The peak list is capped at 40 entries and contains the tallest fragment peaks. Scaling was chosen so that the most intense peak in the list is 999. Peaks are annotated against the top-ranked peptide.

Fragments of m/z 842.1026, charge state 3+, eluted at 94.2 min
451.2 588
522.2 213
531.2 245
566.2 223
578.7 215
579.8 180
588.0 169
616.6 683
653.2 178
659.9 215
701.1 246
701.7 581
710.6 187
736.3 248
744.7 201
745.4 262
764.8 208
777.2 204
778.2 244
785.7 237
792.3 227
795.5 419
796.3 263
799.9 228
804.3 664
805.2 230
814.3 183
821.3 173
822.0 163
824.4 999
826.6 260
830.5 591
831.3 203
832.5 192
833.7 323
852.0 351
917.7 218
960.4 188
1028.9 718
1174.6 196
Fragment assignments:
| m/z | ion |
|---|---|
| 616.6 | b9^2 |
| 804.3 | y4 |
| 451.2 | y1 |
| 795.5 | b13-H2O^2 |
| 852.0 | b14-H2O^2 |
| 805.2 | y4 M+1 |
| 566.2 | y2 |
| 659.9 | b10^2 |
| 1174.6 | b8 |
| 960.4 | b6 |
| 710.6 | b11^2 |
| 814.3 | b5-NH3 |
| 653.2 | y3 |
Rank 1: [TMTpro]-NLEAVETLGSTSTIC[Trioxidation]SDK[TMTpro] - 40%
Neutral mass: 2523.286 Da

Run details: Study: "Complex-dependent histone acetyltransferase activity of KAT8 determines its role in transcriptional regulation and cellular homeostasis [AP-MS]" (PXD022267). Source organism: Homo sapiens. Experimental condition: strain: THP-1; material: cells, anti-FLAG immunoprecipitate; treatment: anti-FLAG pull-down; mixed bait: parental, FLAG-KANSL2, FLAG-KANSL3, FLAG-KAT8. Enzyme: trypsin. The instrument in this experiment was Orbitrap Fusion Lumos; ions were fragmented by CID. The fragment scans are low resolution (about ±0.5 m/z).